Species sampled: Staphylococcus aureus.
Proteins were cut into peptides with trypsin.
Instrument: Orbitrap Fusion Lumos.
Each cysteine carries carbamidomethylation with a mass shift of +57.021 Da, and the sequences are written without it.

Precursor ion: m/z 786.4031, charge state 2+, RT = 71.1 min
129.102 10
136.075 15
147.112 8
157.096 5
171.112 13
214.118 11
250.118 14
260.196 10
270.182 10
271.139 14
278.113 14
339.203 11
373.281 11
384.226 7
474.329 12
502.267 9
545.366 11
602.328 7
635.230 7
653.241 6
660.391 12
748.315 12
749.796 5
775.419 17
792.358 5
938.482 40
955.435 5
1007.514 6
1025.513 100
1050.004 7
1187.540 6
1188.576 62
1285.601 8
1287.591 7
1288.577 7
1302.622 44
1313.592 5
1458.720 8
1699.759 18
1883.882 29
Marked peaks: y1-H2O at 129.102, imm(Y) at 136.075, y1 at 147.112, int GV at 157.096, b2 at 171.112, int VN at 214.118, int NY-CO at 250.118, y2 at 260.196, b3 at 270.182, int GVN at 271.139, int NY at 278.113, y3 at 373.281, b4 at 384.226, y4 at 474.329, y5 at 545.366, y6 at 660.391, y7 at 775.419, y8 at 938.482, y9-H2O at 1007.514, y9 at 1025.513, y10 at 1188.576, y11-NH3 at 1285.601, y11 at 1302.622, y13 at 1458.720
Candidates, best first:
1. LGVNYSYDDATLLK (99%)
Modifications: none
Precursor error: +2.4 ppm
Matched intensity: 76%
Bond coverage: 13 of 13
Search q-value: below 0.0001
Source protein: Pyrroline-5-carboxylate reductase (proC, Q99TZ0)
Location: 48-61
Observed mass: 1570.792 Da
Residues the ladder does not order: none